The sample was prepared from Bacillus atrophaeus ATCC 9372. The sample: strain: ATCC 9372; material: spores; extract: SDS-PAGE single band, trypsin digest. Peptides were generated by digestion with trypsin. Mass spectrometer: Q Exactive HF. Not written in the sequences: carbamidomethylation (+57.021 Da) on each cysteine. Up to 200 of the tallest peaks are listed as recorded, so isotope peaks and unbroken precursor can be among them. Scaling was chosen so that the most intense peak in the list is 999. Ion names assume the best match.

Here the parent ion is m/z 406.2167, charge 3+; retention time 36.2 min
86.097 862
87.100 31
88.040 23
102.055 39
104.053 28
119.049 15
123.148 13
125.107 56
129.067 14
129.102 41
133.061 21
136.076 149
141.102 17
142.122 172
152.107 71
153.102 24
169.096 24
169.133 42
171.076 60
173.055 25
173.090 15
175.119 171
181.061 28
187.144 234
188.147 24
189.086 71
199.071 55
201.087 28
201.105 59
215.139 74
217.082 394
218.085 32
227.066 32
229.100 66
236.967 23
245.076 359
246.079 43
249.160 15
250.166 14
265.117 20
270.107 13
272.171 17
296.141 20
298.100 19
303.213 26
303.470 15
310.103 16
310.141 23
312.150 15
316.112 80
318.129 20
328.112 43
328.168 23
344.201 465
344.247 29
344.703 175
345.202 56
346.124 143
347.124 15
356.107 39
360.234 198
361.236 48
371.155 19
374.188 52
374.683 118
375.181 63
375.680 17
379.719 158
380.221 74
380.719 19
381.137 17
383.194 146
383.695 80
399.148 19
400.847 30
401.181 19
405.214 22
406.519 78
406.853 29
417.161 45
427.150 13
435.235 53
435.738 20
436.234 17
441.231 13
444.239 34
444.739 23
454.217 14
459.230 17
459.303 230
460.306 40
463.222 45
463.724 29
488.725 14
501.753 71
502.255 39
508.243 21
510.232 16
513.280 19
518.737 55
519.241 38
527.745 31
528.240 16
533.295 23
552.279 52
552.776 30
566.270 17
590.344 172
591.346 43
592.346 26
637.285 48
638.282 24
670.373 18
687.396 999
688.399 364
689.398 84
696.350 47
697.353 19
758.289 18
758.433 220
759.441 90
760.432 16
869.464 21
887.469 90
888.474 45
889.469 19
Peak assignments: 175.12 y1 +R; 303.21 y2 +K; 360.23 y3 +G; 459.30 y4 +V; 590.34 y5 +M; 687.40 y6 +P; 344.20 y6^2; 758.43 y7 +A; 379.72 y7^2; 887.47 y8 +E; 444.24 y8^2; 501.75 y9^2 +D; 552.28 y10^2 +T; 215.14 b2 +LT; 670.37 y6-NH3; 869.46 y8-H2O; 435.24 y8-H2O^2; 187.14 a2; 141.10 int AP-CO; 169.10 int AP; 173.09 int EA-CO; 189.09 int TD-CO; 199.07 int TD-H2O; 201.09 int EA; 201.11 int PM-CO; 217.08 int TD; 227.07 int DE-H2O; 229.10 int PM; 245.08 int DE; 298.10 int DEA-H2O; 316.11 int DEA; 328.11 int TDE-H2O; 328.17 int PMV; 346.12 int TDE; 417.16 int TDEA; 86.10 Imm-L/I; 88.04 Imm-D; 102.06 Imm-E; 104.05 Imm-M; 87.10 Imm-L/I+i; 188.15 a2+i; 218.09 int TD+i; 246.08 int DE+i; 344.70 y6^2+i; 345.20 y6^2+2i; 347.12 int TDE+i; 361.24 y3+i; 380.22 y7^2+i; 435.74 y8-H2O^2+i; 444.74 y8^2+i; 460.31 y4+i; 502.26 y9^2+i; 552.78 y10^2+i; 591.35 y5+i; 592.35 y5+2i; 688.40 y6+i; 689.40 y6+2i; 759.44 y7+i; 888.47 y8+i; 889.47 y8+2i
Candidate sequences:
1. LTDEAPMVGKR | very strong
Theoretical neutral mass: 1215.6282 Da
Precursor error: +0.1 ppm
Cleavages seen: 10 of 10
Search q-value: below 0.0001
Species: Bacillus atrophaeus
Order not fixed by the main ion series: none